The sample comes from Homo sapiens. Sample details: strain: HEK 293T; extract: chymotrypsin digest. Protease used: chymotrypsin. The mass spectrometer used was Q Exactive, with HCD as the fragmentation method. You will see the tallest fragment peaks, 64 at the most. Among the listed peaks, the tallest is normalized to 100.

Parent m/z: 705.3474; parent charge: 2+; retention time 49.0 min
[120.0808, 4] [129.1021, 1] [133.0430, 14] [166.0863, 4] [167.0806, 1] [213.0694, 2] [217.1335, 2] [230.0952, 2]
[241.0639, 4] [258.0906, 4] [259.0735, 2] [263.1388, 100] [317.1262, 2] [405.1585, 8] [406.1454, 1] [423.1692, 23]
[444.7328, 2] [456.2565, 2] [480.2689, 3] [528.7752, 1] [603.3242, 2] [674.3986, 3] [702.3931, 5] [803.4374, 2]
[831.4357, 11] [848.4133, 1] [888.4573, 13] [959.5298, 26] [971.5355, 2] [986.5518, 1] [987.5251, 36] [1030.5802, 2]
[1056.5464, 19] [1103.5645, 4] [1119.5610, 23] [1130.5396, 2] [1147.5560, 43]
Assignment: LADRFVEGVC(cam)PF
How sure: near certain
Could also be: none found
Mods: carbamidomethylation on C10 | Chemical formula: C64H96N16O18S | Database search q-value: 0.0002 | From protein: Methionine--tRNA ligase, cytoplasmic (MARS1, P56192) | Location: 396-407 | Protein's organism: Homo sapiens
Fragment annotation: {"y1": 166.0863, "y2": 263.1388, "y3": 423.1692, "b4": 456.2565, "b5": 603.3242, "b6": 702.3931, "b7": 831.4357, "b8": 888.4573, "b8^2": 444.7328, "b9": 987.5251, "b10": 1147.5560, "y3-H2O": 405.1585, "b10-NH3": 1130.5396, "a6": 674.3986, "a7": 803.4374, "a9": 959.5298, "a10": 1119.5610, "int(C(cam)P-CO)": 230.0952, "int(C(cam)P)": 258.0906, "int(GVC(cam))": 317.1262, "imm F": 120.0808, "imm C(cam)": 133.0430}